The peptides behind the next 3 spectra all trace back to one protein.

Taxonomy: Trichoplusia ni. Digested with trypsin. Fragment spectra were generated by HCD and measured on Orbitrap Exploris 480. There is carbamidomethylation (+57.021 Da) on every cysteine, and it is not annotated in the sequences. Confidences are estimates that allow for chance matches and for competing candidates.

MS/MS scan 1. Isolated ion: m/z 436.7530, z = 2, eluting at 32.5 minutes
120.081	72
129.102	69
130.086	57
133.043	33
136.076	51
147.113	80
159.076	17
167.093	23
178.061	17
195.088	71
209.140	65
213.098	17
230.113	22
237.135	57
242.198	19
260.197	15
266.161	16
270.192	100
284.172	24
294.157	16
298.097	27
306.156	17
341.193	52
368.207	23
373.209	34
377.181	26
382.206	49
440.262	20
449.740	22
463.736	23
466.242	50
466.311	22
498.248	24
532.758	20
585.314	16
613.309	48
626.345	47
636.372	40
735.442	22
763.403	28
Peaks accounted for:
y1+	147.11
y2+	260.20
y5+	636.37
y6+	735.44
b2+	237.14
b4+	466.24
b5+	613.31
y1-H2O+	129.10
y1-NH3+	130.09
a2+	209.14
a5+	585.31
int TQF	377.18
immonium F	120.08
What it could be:
* HVTQFIK	99%

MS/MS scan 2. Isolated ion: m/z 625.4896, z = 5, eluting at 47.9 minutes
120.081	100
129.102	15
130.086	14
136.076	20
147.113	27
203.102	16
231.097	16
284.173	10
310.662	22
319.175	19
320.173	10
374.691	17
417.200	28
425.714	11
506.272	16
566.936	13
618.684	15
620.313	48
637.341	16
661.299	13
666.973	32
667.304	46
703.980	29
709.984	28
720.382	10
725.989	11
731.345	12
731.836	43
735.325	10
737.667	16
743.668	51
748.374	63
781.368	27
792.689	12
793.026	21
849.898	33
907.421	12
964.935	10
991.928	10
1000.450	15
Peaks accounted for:
y1+	147.11
y2+	284.17
y11++	731.84
y12++	781.37
y13++	849.90
y13+++	566.94
y14++	907.42
y16+++	666.97
y17+++	709.98
y18+++	743.67
y19+++	792.69
b2+	320.17
b4+	506.27
b5+	620.31
b5++	310.66
b6+	748.37
b6++	374.69
y1-H2O+	129.10
y1-NH3+	130.09
b6-NH3+	731.35
a6+	720.38
int TE-CO	203.10
int TE	231.10
immonium F	120.08
immonium Y	136.08
y16+++ isotope	667.30
y19+++ isotope	793.03
What it could be:
* YRVSNQFTEANDHVGYENYRHVCHK	99%

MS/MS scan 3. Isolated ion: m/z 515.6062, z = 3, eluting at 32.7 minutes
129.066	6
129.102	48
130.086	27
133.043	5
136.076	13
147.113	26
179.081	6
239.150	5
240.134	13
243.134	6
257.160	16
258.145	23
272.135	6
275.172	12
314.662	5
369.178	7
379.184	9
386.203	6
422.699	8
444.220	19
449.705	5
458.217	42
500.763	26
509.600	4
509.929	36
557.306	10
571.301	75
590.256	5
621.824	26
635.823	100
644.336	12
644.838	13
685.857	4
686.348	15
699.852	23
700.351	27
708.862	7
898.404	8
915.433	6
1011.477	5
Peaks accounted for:
y1+	147.11
y2+	275.17
b2+	272.14
b5++	314.66
b6++	379.18
b7++	422.70
b8+	915.43
b8++	458.22
b10++	571.30
b11++	635.82
b12++	699.85
y1-H2O+	129.10
y1-NH3+	130.09
y2-H2O+	257.16
y2-NH3+	258.15
y3-H2O+	386.20
y12-NH3++	686.35
b8-NH3+	898.40
b8-NH3++	449.71
b9-NH3+	1011.48
parent-H2O+++	509.60
parent-NH3+++	509.93
int LE	243.13
b12++ isotope	700.35
What it could be:
* RDRAEESAILEQK	99%

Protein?
THO complex subunit 2 (LOC113508377, A0A7E5X1X0).

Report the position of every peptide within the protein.
HVTQFIK (26-32), YRVSNQFTEANDHVGYENYRHVCHK (1072-1096), RDRAEESAILEQK (1346-1358).

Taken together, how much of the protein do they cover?
Out of 1416 residues, 45; that is 3%.